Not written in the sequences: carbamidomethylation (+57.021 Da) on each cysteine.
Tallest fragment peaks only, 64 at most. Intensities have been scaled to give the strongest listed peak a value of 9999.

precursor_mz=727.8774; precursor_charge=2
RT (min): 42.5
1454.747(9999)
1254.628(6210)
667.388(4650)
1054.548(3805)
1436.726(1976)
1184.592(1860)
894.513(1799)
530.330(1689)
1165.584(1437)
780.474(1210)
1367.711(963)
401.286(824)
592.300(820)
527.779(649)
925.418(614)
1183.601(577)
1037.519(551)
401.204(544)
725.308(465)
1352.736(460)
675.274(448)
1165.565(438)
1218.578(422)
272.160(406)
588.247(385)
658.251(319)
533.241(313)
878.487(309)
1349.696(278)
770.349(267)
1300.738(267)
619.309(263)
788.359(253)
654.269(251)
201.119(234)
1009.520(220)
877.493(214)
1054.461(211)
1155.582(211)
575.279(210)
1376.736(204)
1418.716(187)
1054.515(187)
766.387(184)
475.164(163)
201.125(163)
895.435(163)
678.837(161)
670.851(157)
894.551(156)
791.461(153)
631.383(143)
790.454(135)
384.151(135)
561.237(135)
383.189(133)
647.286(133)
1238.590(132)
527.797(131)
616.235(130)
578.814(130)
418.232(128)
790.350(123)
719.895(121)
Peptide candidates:
1. SLAECNIHELIR (99%)
Elemental formula: C61H103N19O20S
Calculated mass: 1453.7347 Da
Intensity explained: 80%
Cleavages seen: 9 of 11
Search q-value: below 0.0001
Neutral mass: 1453.740 Da
Fragment matches:
mz,ion
201.125,b2
272.160,b3
383.189,b4-H2O
401.204,b4
401.286,y3
475.164,internal AECN
527.779,y8 2+
530.330,y4
533.241,a5
561.237,b5
575.279,b10-H2O 2+
592.300,y9 2+
619.309,y10-NH3 2+
647.286,a6
658.251,b6-NH3
667.388,y5
675.274,b6
770.349,b7-H2O
780.474,y6
788.359,b7
877.493,y7-NH3
894.513,y7
925.418,b8
1037.519,y8-NH3
1054.461,b9
1054.548,y8
1165.584,y9-H2O
1183.601,y9
1254.628,y10
1349.696,y11-H2O
1367.711,y11
1454.747,precursor

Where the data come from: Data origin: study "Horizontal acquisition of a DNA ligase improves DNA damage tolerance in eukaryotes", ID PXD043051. The sample derives from Adineta vaga. Recorded for this sample: material: whole animal soluble protein extract. enzyme=trypsin. The peptides were measured on timsTOF Pro.